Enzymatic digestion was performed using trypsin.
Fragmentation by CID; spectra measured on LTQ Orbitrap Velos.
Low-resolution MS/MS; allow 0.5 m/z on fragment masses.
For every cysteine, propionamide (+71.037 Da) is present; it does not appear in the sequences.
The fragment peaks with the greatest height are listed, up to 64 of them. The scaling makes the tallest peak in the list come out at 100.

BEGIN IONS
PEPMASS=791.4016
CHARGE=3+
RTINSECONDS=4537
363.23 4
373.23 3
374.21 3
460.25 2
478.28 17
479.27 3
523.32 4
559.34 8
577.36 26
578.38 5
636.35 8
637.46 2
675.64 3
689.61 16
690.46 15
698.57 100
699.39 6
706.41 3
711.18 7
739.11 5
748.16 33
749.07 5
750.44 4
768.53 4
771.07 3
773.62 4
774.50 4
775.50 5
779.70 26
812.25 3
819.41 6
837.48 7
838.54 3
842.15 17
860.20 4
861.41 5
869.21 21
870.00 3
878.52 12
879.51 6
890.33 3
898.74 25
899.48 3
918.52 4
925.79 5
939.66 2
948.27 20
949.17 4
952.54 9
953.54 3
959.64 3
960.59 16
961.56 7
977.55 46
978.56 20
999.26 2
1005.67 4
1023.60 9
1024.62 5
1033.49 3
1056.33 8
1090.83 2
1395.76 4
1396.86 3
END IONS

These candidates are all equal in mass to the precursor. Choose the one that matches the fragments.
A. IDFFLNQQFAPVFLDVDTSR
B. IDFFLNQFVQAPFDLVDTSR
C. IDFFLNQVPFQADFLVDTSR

IDFFLNQVPFQADFLVDTSR (C). Matched b and y fragment ions: 13 for A, 14 for B and 19 for C.

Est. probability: 0.99
Fragment assignments: 363.23 = y_3, 460.25 = y_4-H2O, 478.28 = y_4, 479.27 = y_4 13C, 523.32 = b_4, 559.34 = y_5-H2O, 577.36 = y_5, 578.38 = y_5 13C, 636.35 = b_5, 637.46 = b_5 13C, 689.61 = y_12-H2O++, 690.46 = y_6, 698.57 = y_12++, 748.16 = y_13++, 750.44 = b_6, 768.53 = b_13++, 819.41 = y_7-H2O, 837.48 = y_7, 838.54 = y_7 13C, 842.15 = b_14++, 869.21 = y_15++, 878.52 = b_7, 879.51 = b_7 13C, 898.74 = b_15++, 948.27 = b_16++, 952.54 = y_8, 953.54 = y_8 13C, 959.64 = b_8-H2O, 960.59 = b_8-NH3, 961.56 = b_8-NH3 13C, 977.55 = b_8, 978.56 = b_8 13C, 999.26 = y_17++, 1023.60 = y_9, 1024.62 = y_9 13C, 1056.33 = b_18++, 1395.76 = y_12, 1396.86 = y_12 13C